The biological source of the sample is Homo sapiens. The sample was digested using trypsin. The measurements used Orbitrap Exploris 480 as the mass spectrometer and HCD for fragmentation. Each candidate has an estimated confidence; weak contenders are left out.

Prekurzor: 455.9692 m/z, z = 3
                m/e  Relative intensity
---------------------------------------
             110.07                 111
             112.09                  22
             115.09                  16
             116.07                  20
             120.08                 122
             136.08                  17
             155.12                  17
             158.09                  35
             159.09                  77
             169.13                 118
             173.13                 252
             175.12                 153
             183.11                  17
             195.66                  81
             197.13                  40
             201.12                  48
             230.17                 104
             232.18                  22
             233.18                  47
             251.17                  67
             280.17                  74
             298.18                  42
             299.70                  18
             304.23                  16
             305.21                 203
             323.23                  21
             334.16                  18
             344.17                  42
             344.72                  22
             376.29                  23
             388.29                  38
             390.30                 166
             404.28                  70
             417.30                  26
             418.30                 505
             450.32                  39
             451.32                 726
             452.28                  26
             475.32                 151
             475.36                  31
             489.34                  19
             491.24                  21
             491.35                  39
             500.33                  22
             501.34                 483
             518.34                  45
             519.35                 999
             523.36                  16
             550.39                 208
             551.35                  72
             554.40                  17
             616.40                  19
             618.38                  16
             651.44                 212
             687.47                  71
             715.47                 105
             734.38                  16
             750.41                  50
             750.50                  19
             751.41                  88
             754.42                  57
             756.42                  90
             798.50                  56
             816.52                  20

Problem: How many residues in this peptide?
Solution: It has 7 residues.

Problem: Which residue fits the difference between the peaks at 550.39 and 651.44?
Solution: gap=101.05; residue=threonine (T); residue mass=101.05

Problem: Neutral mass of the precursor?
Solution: (m/z − 1.00728) × 3 = 1364.886 Da.

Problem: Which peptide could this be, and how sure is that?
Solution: [TMTpro]-ITPVTVK[TMTpro]
Chance of being right: 99%

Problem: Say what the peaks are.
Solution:
| m/z | ion |
|---|---|
| 451.32 | y1 |
| 550.39 | y2 |
| 651.44 | y3 |
| 750.50 | y4 |
| 418.30 | b1 |
| 519.35 | b2 |
| 616.40 | b3 |
| 715.47 | b4 |
| 816.52 | b5 |
| 501.34 | b2-H2O |
| 798.50 | b5-H2O |
| 390.30 | a1 |
| 491.35 | a2 |
| 687.47 | a4 |
| 169.13 | int. PV-CO |
| 173.13 | int. VT-CO |
| 183.11 | int. VT-H2O |
| 197.13 | int. PV |
| 201.12 | int. VT |
| 280.17 | int. TPV-H2O |
| 298.18 | int. TPV |
| 305.21 | whole tag |